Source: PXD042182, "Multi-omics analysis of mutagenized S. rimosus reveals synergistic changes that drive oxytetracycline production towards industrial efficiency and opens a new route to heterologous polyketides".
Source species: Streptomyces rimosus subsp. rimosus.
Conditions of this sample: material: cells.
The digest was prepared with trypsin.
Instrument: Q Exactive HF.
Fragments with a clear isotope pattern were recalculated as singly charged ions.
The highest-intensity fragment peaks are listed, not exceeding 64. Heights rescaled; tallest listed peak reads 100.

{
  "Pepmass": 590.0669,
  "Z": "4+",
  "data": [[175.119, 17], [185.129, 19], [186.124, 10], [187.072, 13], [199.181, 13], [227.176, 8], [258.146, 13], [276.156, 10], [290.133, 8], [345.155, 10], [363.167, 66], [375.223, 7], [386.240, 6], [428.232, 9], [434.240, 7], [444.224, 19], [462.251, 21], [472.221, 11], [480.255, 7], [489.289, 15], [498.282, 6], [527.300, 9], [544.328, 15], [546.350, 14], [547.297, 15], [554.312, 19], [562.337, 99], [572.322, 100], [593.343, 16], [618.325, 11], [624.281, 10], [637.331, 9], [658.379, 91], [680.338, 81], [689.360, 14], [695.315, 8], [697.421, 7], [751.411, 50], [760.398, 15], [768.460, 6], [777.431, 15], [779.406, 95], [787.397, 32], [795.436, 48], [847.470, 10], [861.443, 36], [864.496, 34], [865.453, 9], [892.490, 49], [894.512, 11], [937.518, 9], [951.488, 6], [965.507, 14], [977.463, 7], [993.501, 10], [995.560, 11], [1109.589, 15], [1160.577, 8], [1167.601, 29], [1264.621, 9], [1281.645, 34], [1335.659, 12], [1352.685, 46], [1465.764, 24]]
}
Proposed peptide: DAIKHDVILANGDTVHPVSVEK - 99%
Modified residues: none
Molecular formula: C103H169N29O34
Calculated mass: 2356.2387 Da
Share of listed intensity explained: 54%
Bond coverage: 15 of 21
Taxon: Streptomyces rimosus
Measured neutral mass: 2356.238 Da
Ion assignments:
276.156: y2
375.223: y3
462.251: y4
658.379: y6
795.436: y7
894.512: y8
995.560: y9
498.282: y9(2+)
1167.601: y11
1281.645: y12
1352.685: y13
1465.764: y14
965.507: y18(2+)
187.072: b2
680.338: b6
779.406: b7
892.490: b8
258.146: y2-H2O
777.431: y7-H2O
1264.621: y12-NH3
1335.659: y13-NH3
547.297: b5-H2O
751.411: a7
864.496: a8
185.129: internal AI
199.181: internal IL-CO
227.176: internal IL
480.255: internal KHDV